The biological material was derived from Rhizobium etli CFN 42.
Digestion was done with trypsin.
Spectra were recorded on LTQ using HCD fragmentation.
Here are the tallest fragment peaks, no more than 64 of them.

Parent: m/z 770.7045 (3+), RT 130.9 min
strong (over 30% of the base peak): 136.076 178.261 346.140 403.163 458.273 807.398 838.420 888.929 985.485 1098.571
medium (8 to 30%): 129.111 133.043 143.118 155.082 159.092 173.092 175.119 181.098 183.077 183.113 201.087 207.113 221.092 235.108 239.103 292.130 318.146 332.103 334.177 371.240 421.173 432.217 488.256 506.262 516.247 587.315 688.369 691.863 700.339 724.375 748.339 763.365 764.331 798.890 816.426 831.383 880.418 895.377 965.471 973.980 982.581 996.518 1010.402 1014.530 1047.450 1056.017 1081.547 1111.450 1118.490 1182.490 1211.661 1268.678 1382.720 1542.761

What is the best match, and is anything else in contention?
  EAYGIYAC(+57.02)NGILFNHESPVR (prob. 0.99)

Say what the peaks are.
- immonium C(cam), 133.04
- immonium Y, 136.08
- a2, 173.09
- y1, 175.12
- b2-H2O, 183.08
- b2, 201.09
- internal-AY-CO, 207.11
- internal-YG, 221.09
- internal-AY, 235.11
- internal-AYG, 292.13
- internal-C(+57.02)NG, 332.10
- internal-YGI, 334.18
- b3-H2O, 346.14
- y3, 371.24
- b4-H2O, 403.16
- b4, 421.17
- y4, 458.27
- b5-H2O, 516.25
- y5, 587.32
- y12++, 691.86
- y6, 724.38
- y13-NH3++, 763.37
- y14-NH3++, 798.89
- y14++, 807.40
- y7, 838.42
- y15-NH3++, 880.42
- y15++, 888.93
- y17-NH3++, 965.47
- y17++, 973.98
- y8, 985.49
- y9-NH3, 1081.55
- y9, 1098.57
- y10, 1211.66
- y11, 1268.68
- y12, 1382.72
- y13, 1542.76
Further peaks fit a co-eluting peptide: IPSAVGYQPTLATDMGQM(+15.99)QER, 3+, precursor 770.37. Ions: y3 432.22, b7 688.37, b8 816.43, y7 895.38, y8 1010.40, b10 1014.53, y9 1111.45, y10 1182.49